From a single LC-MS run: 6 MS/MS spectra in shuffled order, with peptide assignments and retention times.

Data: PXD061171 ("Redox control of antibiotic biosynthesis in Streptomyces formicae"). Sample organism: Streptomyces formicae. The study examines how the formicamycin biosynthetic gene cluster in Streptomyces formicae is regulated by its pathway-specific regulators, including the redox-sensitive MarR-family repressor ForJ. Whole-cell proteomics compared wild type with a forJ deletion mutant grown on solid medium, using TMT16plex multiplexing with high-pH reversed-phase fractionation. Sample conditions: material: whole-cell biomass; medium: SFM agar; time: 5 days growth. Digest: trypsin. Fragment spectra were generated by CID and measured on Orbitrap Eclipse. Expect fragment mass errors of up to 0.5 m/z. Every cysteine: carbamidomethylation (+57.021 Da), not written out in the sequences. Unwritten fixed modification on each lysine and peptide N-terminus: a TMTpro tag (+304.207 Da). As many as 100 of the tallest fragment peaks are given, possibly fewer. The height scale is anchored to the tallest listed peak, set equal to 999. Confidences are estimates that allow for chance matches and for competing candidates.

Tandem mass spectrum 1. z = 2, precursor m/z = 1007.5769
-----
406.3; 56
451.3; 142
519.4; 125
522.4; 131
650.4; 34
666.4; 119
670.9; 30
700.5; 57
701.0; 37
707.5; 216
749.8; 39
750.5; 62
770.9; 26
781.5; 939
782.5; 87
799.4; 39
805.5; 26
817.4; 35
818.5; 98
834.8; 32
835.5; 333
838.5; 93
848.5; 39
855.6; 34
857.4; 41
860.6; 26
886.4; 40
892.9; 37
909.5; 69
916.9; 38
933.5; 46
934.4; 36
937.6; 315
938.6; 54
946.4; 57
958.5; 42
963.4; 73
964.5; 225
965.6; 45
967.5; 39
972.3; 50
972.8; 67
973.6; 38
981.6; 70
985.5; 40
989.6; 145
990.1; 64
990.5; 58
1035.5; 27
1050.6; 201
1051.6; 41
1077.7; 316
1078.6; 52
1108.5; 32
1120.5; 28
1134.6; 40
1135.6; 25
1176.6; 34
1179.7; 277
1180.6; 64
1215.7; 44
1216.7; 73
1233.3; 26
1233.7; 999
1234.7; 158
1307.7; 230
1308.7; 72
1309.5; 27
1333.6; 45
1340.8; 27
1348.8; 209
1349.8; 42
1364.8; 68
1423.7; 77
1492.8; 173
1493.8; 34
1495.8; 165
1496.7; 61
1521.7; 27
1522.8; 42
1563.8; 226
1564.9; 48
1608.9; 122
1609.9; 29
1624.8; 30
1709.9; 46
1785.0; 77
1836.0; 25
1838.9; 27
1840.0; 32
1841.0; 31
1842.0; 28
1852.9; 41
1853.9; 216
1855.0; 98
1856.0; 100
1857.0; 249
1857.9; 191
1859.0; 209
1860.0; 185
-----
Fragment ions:
  1233.7 y9
  781.5 b4
  835.5 y5
  1077.7 y7
  937.6 b6
  1179.7 b8
  1307.7 b9
  1563.8 b12
  964.5 y6
  707.5 y4
  1348.8 y10
  1050.6 b7
  1492.8 b11
  1495.8 y11
  1234.7 y9 13C
  451.3 y1
  522.4 y2
  519.4 b2
  1608.9 y12
  666.4 b3
  818.5 y5-NH3
  838.5 b5
  782.5 b4 13C
  1216.7 y9-NH3
  1308.7 b9 13C
  909.5 a6
  1364.8 b10
  1180.6 b8 13C
  1496.7 y11 13C
  406.3 b1
  938.6 b6 13C
  1078.6 y7 13C
  1564.9 b12 13C
  965.6 y6 13C
  1215.7 y9-H2O
  1349.8 y10 13C
  1051.6 b7 13C
  817.4 y5-H2O
  1176.6 y8
  650.4 y3
  1493.8 b11 13C
  1609.9 y12 13C
Suggested sequence: TLFDGVLEQGQAK
Reliability: 99%
RT: 83.9 min

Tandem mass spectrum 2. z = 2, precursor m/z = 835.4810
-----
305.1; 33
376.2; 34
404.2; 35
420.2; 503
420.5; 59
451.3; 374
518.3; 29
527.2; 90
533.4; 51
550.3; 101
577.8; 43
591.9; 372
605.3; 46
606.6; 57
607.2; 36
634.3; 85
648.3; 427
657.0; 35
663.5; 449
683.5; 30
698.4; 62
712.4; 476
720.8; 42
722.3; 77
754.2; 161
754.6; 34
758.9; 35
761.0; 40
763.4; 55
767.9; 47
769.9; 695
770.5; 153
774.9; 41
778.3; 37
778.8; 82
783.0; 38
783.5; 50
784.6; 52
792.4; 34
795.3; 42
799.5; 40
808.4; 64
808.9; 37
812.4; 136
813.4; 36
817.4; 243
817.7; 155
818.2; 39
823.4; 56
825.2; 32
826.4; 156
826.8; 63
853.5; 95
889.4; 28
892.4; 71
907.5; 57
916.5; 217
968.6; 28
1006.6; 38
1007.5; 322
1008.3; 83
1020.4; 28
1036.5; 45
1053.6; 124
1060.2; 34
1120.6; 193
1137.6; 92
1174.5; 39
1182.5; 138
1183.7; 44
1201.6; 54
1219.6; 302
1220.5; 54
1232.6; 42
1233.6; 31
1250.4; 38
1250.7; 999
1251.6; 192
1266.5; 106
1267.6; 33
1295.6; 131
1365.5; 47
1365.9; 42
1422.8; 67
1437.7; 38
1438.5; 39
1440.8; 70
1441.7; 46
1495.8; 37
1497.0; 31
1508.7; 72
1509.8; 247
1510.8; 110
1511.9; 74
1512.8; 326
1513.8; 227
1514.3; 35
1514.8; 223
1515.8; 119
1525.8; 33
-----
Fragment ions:
  1250.7 y8
  420.2 b1
  663.5 y3
  451.3 y1
  1007.5 b6
  1219.6 b8
  1120.6 b7
  1251.6 y8 13C
  826.4 parent-H2O^2+
  550.3 y2
  1137.6 y7
  634.3 b3
  892.4 b5
  907.5 y5
  763.4 b4
  1220.5 b8 13C
  1201.6 b8-H2O
  1232.6 y8-H2O
Suggested sequence: DLTEEDLVK
Reliability: 99%
RT: 67.7 min

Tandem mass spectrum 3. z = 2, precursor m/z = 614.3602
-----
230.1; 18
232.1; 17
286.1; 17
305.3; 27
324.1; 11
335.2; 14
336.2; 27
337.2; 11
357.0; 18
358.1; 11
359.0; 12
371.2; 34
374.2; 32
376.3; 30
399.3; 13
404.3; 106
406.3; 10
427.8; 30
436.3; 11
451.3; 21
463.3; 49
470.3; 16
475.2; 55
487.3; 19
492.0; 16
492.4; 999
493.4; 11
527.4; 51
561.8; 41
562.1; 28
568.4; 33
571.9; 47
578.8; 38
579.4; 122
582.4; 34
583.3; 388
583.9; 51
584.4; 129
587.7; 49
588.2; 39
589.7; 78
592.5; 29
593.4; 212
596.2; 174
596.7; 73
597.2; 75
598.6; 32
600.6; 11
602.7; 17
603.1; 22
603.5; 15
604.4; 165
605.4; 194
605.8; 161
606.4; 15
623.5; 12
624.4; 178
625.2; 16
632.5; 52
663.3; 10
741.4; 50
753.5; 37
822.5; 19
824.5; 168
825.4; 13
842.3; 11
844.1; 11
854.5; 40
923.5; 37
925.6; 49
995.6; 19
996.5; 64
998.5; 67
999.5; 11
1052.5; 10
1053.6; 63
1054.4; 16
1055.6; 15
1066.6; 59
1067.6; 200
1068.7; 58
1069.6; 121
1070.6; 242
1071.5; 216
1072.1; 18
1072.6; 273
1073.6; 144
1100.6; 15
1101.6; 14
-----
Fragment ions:
  605.4 parent-H2O^2+
  624.4 y5
  824.5 y7
  604.4 b3
  404.3 b1
  1053.6 b7
  475.2 b2
  741.4 b4
  925.6 b6
  854.5 b5
  753.5 y6
  374.2 y3
  376.3 a1
  1054.4 b7 13C
  825.4 y7 13C
Suggested sequence: VAEHLAQR
Reliability: 99%
RT: 42.8 min

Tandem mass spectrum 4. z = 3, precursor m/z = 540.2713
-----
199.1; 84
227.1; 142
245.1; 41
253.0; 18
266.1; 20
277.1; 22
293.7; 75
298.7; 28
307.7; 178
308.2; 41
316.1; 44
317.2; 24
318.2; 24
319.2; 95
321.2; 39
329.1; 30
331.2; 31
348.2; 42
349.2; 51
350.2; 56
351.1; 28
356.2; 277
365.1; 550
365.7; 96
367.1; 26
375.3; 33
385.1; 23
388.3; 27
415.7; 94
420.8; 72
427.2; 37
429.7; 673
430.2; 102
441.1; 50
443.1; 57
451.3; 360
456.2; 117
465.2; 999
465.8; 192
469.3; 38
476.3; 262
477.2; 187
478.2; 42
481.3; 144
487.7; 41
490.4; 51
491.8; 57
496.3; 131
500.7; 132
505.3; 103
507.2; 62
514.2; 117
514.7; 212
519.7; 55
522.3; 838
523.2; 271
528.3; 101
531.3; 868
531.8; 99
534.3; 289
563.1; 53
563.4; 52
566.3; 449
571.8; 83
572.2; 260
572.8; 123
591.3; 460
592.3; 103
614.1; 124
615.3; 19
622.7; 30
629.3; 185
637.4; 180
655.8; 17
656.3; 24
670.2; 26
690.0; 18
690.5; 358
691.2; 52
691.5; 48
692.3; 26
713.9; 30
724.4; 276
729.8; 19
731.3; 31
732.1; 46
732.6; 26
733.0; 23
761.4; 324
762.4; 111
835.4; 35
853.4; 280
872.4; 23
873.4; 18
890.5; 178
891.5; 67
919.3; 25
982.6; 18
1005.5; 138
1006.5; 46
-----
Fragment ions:
  465.2 b6^2+
  429.7 b5^2+
  365.1 b4^2+
  591.3 y5
  690.5 y6
  761.4 y7
  534.3 parent-H2O^3+
  476.3 y4
  514.7 b7^2+
  629.3 y11^2+
  890.5 y8
  307.7 b3^2+
  1005.5 y9
  456.2 b6-H2O^2+
  762.4 y7 13C
  592.3 y5 13C
  571.8 y10^2+
  891.5 y8 13C
  1006.5 y9 13C
  245.1 y2-NH3
  375.3 y3
Suggested sequence: GDHDEAVDTLSR
Reliability: 99%
RT: 42.5 min

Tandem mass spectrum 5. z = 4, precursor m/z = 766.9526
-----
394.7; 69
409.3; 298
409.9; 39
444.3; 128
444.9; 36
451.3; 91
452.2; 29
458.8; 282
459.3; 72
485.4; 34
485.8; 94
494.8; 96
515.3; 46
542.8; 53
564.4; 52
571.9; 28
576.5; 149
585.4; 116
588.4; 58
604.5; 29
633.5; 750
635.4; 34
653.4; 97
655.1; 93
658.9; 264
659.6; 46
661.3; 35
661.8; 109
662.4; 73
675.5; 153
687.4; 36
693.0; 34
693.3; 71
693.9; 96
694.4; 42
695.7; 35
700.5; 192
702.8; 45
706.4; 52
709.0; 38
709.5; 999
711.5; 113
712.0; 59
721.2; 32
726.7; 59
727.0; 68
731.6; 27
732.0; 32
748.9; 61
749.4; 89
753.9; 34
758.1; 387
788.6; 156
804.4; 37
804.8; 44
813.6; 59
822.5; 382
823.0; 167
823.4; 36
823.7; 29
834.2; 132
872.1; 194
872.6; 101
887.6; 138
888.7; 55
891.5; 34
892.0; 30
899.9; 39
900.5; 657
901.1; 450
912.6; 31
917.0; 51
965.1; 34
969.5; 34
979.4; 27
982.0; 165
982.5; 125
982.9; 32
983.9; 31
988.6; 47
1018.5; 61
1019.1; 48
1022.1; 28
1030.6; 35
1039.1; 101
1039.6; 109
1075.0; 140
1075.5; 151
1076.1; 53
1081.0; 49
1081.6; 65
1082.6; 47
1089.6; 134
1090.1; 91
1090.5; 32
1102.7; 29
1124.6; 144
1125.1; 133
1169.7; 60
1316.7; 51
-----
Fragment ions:
  633.5 b9^2+
  900.5 y13^2+
  758.1 y10^2+
  822.5 y11^2+
  409.3 y4^2+
  458.8 y5^2+
  872.1 y12^2+
  982.0 y14^2+
  788.6 b5
  675.5 b4
  1075.5 b17^2+
  576.5 a3
  1124.6 b18^2+
  887.6 b6
  1089.6 y16^2+
  711.5 b11^2+
  1039.6 y15^2+
  451.3 y1
  888.7 b6 13C
  988.6 b7
  452.2 y1 13C
  1102.7 b8
  604.5 b3
Suggested sequence: SVLALVTNYGVEQDELLVPLRK
Reliability: 99%
RT: 101.7 min

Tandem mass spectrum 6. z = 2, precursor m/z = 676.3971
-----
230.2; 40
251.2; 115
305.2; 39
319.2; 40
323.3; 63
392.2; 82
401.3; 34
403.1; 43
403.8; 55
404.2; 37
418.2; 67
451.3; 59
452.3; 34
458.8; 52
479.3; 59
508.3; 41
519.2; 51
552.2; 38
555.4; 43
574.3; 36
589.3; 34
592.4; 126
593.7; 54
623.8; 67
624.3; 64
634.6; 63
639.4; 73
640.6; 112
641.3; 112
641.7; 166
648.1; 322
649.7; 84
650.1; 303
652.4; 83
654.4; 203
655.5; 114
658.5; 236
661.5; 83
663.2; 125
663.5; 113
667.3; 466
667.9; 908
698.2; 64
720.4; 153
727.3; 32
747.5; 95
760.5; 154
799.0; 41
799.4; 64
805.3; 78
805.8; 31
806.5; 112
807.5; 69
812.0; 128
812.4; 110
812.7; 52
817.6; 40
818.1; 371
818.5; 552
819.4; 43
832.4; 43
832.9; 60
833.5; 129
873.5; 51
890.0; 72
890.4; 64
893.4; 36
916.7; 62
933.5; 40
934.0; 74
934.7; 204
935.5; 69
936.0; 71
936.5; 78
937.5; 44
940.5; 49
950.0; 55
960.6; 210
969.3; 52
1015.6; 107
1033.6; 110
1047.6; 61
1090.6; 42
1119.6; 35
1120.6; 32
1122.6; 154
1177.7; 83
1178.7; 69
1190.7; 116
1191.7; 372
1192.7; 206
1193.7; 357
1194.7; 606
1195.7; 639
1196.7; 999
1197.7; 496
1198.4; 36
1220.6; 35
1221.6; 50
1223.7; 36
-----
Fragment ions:
  667.9 parent-H2O^2+
  960.6 y10
  934.7 b7
  760.5 y8
  720.4 b5
  833.5 b6
  592.4 b3
  251.2 y5-H2O^2+
  1033.6 b8
  1015.6 b8-H2O
  1177.7 b10
  392.2 b1
  1178.7 b10 13C
  935.5 b7 13C
  418.2 y4
  916.7 b7-H2O
  451.3 a2
  479.3 b2
  519.2 y5
  873.5 y9
  1090.6 b9
  319.2 y3
  574.3 b3-H2O
  401.3 y4-NH3
Suggested sequence: SSLGALTVGSR
Reliability: 99%
RT: 62.1 min